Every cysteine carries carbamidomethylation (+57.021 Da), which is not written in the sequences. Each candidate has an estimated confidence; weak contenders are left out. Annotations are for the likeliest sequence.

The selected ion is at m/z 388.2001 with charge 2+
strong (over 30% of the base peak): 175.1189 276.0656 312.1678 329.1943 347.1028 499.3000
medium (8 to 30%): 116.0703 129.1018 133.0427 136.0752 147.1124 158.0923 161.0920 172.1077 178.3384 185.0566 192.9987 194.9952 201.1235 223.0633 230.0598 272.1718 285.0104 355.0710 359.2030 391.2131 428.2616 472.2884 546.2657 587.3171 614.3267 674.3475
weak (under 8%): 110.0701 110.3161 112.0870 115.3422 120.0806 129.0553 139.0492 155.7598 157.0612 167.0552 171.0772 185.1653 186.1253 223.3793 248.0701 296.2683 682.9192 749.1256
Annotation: y1 = 175.1189 | y4 = 472.2884 | y5 = 587.3171 | y6 = 674.3475 | a2 = 161.0920 | y3 = 359.2030 | y2 = 272.1718 | y1-NH3 = 158.0923 | b2-H2O = 171.0772 | imm(R-NH3) = 112.0870
Ranked matches:
  TSDLSPR (99%)
Theoretical neutral mass: 774.3872 Da; Intensity explained: 23%; Cleavages seen: 6 of 6; Observed mass: 774.386 Da
Likely co-fragmented peptide: CDAVPGR (2+, m/z 387.68): b2 = 276.0656 | y3 = 329.1943 | b3 = 347.1028 | y4 = 428.2616 | y5 = 499.3000 | y6 = 614.3267

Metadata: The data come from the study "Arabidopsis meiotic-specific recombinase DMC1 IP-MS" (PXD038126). In terms of species, the sample is from Arabidopsis thaliana. Experimental condition: treatment: anti-FLAG immunoprecipitation. Digestion: trypsin. Note that the data were acquired on Orbitrap Fusion Lumos with HCD fragmentation.